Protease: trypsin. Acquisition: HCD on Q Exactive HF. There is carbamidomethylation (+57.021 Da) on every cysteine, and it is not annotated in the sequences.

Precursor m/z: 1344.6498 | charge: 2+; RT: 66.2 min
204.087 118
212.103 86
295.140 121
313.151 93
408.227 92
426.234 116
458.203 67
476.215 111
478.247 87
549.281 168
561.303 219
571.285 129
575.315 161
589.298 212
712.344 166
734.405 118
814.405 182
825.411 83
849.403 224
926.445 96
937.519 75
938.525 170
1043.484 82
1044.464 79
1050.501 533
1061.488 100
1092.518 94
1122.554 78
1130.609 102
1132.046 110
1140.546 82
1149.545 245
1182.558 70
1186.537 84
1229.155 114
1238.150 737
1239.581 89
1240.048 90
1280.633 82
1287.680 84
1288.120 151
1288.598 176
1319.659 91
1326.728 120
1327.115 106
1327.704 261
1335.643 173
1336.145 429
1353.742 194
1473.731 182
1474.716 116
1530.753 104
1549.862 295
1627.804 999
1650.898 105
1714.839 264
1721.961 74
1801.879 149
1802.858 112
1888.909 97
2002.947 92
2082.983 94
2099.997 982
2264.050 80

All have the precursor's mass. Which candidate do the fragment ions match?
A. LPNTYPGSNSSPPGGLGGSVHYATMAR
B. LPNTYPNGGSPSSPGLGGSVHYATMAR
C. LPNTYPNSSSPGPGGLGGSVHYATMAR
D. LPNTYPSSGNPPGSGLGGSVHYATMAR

C = LPNTYPNSSSPGPGGLGGSVHYATMAR. b and y ion matches: 17 for A, 17 for B, 24 for C and 16 for D.

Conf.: 99%
Peak labels: int(PN) 212.103; int(PNT-H2O) 295.140; int(PNT) 313.151; b4-H2O 408.227; b4 426.234; int(PNTY) 476.215; y4 478.247; y5 549.281; a5 561.303; b5-H2O 571.285; b5 589.298; y6 712.344; y17(2+) 814.405; y7 849.403; b10-H2O 1043.484; b10-NH3 1044.464; y22(2+) 1050.501; b10 1061.488; y10 1092.518; y23(2+) 1132.046; b11-H2O 1140.546; y11 1149.545; y24(2+) 1182.558; y25(2+) 1239.581; y26(2+) 1288.120; y13 1319.659; p-H2O(2+) 1335.643; p-NH3(2+) 1336.145; y15 1473.731; y16 1530.753; y17 1627.804; y18 1714.839; y19 1801.879; y20 1888.909; y21 2002.947; y22-NH3 2082.983; y22 2099.997